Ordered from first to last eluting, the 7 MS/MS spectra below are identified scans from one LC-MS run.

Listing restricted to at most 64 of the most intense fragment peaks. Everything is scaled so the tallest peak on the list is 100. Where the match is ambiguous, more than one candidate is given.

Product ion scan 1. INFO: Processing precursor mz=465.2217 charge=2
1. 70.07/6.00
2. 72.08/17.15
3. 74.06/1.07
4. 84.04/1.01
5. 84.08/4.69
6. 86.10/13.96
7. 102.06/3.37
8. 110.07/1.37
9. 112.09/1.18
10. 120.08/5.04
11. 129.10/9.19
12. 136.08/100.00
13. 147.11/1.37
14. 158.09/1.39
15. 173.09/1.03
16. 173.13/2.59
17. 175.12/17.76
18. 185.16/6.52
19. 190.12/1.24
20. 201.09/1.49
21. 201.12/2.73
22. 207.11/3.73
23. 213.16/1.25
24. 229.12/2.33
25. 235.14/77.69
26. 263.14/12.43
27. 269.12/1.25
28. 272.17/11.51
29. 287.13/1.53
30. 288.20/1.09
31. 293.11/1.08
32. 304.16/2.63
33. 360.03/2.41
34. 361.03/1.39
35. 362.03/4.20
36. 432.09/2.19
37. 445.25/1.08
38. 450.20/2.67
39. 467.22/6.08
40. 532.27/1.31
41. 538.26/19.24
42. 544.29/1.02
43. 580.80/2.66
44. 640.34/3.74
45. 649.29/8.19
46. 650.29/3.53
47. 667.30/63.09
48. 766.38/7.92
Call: YVEAYER, 99%
Share of listed intensity explained: 79%
Assignments:
y1: 175.12
y2: 304.16
y3: 467.22
y4: 538.26
y5: 667.30
y6: 766.38
b2: 263.14
y1-17: 158.09
y2-17: 287.13
y3-17: 450.20
y5-18: 649.29
a2: 235.14
internal EA-28: 173.09
internal EA: 201.09
internal VE-28: 201.12
internal VE: 229.12
internal YE: 293.11
immonium V: 72.08
immonium E-18: 84.04
immonium E: 102.06
immonium R-17: 112.09
immonium Y: 136.08

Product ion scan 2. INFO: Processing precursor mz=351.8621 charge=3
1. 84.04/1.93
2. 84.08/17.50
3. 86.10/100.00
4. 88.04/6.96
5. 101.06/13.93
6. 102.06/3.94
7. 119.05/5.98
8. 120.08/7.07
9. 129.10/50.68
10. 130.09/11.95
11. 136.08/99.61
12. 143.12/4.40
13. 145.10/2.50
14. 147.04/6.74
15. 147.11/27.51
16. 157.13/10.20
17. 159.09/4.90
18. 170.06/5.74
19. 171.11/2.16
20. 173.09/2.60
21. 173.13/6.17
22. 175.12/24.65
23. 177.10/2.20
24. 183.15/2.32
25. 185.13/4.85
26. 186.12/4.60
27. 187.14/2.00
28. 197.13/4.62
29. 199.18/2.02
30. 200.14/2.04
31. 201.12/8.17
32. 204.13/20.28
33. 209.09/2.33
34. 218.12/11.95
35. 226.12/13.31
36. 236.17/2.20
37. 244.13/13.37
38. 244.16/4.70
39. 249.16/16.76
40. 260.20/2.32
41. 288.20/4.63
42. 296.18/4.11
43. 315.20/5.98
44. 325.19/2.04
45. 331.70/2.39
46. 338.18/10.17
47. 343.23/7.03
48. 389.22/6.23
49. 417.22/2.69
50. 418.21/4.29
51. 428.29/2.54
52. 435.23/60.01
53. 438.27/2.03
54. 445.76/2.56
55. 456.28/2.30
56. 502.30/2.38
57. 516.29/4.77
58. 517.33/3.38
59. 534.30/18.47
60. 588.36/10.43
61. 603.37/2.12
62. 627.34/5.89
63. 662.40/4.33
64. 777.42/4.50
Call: YLDKVPYR, 99%
Share of listed intensity explained: 59%
Assignments:
y1: 175.12
y2: 338.18
y3: 435.23
y3^2: 218.12
y4: 534.30
y5: 662.40
y5^2: 331.70
y6: 777.42
y6^2: 389.22
y7^2: 445.76
y3-18: 417.22
y3-17: 418.21
y4-18: 516.29
a2: 249.16
internal VP: 197.13
internal DK: 244.13
internal LDKV: 456.28
immonium K-17: 84.08
immonium L/I: 86.10
immonium D: 88.04
immonium Y: 136.08

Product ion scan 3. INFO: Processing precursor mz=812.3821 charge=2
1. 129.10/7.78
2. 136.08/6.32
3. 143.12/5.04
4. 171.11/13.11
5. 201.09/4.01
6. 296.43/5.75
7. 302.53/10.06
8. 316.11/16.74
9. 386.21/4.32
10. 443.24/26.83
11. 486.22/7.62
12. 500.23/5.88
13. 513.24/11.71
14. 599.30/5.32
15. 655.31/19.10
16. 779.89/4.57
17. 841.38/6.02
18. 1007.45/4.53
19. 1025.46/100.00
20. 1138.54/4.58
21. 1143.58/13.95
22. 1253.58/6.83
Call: AVAEDLPSGEPDGPGGR, 99%
Share of listed intensity explained: 81%
Assignments:
y4: 386.21
y5: 443.24
y7: 655.31
y9: 841.38
y11: 1025.46
y11^2: 513.24
y12: 1138.54
y13: 1253.58
b2: 171.11
b5: 486.22
b6: 599.30
y11-18: 1007.45
a2: 143.12
internal AE: 201.09
internal AED: 316.11

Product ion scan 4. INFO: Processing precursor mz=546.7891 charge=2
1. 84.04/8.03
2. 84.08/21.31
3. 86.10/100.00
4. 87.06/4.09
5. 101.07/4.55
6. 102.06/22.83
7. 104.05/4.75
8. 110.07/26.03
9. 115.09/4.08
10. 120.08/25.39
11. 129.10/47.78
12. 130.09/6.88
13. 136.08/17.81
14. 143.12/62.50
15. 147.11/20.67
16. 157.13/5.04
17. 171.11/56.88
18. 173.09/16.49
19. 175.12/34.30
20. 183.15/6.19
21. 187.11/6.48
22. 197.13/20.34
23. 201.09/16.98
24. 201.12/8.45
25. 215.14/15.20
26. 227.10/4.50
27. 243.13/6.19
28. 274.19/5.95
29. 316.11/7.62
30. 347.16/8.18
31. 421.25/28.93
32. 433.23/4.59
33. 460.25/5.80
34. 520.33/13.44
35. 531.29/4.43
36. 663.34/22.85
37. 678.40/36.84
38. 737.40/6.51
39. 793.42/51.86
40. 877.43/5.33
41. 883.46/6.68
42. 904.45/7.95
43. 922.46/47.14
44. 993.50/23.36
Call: VAEDGTVFVR, 99%
Share of listed intensity explained: 55%
Assignments:
y1: 175.12
y2: 274.19
y3: 421.25
y4: 520.33
y6: 678.40
y7: 793.42
y8: 922.46
y9: 993.50
b2: 171.11
y8-18: 904.45
a2: 143.12
internal AE-28: 173.09
internal AE: 201.09
internal TV: 201.12
internal AED: 316.11
immonium E-18: 84.04
immonium E: 102.06
immonium F: 120.08

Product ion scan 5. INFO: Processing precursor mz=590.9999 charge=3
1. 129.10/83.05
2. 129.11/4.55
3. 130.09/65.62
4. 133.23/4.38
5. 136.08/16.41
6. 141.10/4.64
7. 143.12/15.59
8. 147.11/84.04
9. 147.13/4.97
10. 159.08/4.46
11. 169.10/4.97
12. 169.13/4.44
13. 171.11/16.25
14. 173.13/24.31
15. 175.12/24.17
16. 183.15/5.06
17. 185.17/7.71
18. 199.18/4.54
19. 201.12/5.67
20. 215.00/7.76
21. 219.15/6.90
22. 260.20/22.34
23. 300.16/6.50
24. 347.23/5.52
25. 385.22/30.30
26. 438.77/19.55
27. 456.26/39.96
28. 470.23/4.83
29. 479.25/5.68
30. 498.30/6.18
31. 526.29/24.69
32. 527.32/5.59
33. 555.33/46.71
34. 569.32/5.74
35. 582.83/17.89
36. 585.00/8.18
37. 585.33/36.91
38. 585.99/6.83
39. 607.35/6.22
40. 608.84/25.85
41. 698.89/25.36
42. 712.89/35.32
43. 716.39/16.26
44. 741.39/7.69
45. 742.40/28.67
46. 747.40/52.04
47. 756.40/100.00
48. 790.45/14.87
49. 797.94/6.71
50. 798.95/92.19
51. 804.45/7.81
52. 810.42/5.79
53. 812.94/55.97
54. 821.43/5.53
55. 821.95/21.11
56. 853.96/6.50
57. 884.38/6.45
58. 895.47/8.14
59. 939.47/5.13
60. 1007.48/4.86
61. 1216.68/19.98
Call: RLDAVPGADRLPYSLK, 99%
Share of listed intensity explained: 80%
Assignments:
y1: 147.11
y2: 260.20
y3: 347.23
y5: 607.35
y7^2: 438.77
y11: 1216.68
y11^2: 608.84
b3: 385.22
b4: 456.26
b5: 555.33
b9: 895.47
b10^2: 526.29
b11^2: 582.83
b13^2: 712.89
b14^2: 756.40
b15^2: 812.94
y1-18: 129.10
y1-17: 130.09
y14-18^2: 742.40
y15-18^2: 798.95
b14-18^2: 747.40
b15-17^2: 804.45
a1: 129.11
p-18^3: 585.00
p-17^3: 585.33
internal AV-28: 143.12
internal AV: 171.11
internal SL-28: 173.13
internal SL: 201.12
immonium Y: 136.08

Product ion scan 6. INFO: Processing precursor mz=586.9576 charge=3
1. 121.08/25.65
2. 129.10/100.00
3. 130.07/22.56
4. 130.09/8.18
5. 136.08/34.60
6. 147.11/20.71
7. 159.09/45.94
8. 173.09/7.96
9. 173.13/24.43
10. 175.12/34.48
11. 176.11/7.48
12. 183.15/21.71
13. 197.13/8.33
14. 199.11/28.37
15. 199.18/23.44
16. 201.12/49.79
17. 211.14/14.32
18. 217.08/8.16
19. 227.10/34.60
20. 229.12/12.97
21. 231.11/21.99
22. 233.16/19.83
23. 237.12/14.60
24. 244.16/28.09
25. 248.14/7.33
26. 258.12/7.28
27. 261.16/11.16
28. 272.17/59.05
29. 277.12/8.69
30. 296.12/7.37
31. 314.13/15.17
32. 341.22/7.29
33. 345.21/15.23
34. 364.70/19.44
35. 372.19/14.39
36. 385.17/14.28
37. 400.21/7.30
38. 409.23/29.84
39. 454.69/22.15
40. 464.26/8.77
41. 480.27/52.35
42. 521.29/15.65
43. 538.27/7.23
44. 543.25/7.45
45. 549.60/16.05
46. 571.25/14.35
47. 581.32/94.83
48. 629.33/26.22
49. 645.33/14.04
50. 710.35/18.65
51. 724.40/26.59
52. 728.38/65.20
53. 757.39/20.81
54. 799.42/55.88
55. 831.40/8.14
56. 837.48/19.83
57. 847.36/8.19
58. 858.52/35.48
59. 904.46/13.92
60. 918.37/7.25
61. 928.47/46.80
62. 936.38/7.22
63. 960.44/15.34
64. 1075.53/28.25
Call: LPESAWFEAFTAHPR, 99%
Share of listed intensity explained: 51%
Assignments:
y1: 175.12
y2: 272.17
y3: 409.23
y4: 480.27
y5: 581.32
y6: 728.38
y6^2: 364.70
y7: 799.42
y7^2: 400.21
y8: 928.47
y9: 1075.53
y9^2: 538.27
y12^2: 710.35
b2: 211.14
b7: 831.40
b8: 960.44
a2: 183.15
internal TA: 173.09
internal PE-28: 199.11
internal ES: 217.08
internal PE: 227.10
internal AW: 258.12
internal FE: 277.12
internal PES-18: 296.12
internal PES: 314.13
internal PESA: 385.17
internal PESAW: 571.25
immonium W: 159.09

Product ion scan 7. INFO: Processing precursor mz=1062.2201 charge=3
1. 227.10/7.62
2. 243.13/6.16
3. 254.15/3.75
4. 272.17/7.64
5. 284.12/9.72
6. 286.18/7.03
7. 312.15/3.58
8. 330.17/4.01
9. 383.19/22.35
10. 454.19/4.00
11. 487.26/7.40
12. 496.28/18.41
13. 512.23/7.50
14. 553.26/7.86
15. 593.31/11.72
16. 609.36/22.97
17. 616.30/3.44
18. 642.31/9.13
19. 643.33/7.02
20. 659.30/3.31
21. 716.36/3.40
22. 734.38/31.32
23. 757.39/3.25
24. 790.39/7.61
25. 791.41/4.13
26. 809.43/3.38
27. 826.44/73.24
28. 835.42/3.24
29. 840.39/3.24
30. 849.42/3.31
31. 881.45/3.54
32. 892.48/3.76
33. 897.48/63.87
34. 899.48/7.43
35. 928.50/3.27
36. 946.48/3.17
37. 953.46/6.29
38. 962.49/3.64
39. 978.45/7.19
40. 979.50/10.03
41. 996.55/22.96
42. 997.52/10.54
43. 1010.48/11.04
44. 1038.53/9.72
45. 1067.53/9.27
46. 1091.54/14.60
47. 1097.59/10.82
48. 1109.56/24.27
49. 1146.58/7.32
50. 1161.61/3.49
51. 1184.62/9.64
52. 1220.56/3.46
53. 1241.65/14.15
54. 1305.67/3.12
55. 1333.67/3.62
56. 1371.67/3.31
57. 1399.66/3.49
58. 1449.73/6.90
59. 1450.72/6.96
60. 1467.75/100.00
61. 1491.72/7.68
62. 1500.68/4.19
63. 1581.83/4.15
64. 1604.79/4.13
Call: LSELAEFYGVPVGELLPEGSTVAPLEQSPR, 99%
Share of listed intensity explained: 77%
Assignments:
y2: 272.17
y4: 487.26
y5: 616.30
y7: 826.44
y8: 897.48
y9: 996.55
y10: 1097.59
y11: 1184.62
y12: 1241.65
y14: 1467.75
y14^2: 734.38
y20^2: 1038.53
b3: 330.17
b6: 643.33
b7: 790.39
b8: 953.46
b9: 1010.48
b10: 1109.56
b12: 1305.67
b14: 1491.72
b15: 1604.79
y14-18: 1449.73
y14-17: 1450.72
b3-18: 312.15
b5-18: 496.28
b10-18: 1091.54
internal PE: 227.10
internal EL: 243.13
internal GVP: 254.15
internal PEG: 284.12
internal PVGE: 383.19
internal PVGELL: 609.36

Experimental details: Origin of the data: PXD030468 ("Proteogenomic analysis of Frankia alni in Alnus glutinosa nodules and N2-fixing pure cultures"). The sample derives from Frankia alni. Recorded for this sample: strain: ACN14a. The digest was prepared with trypsin. The mass spectrometer was Q Exactive HF.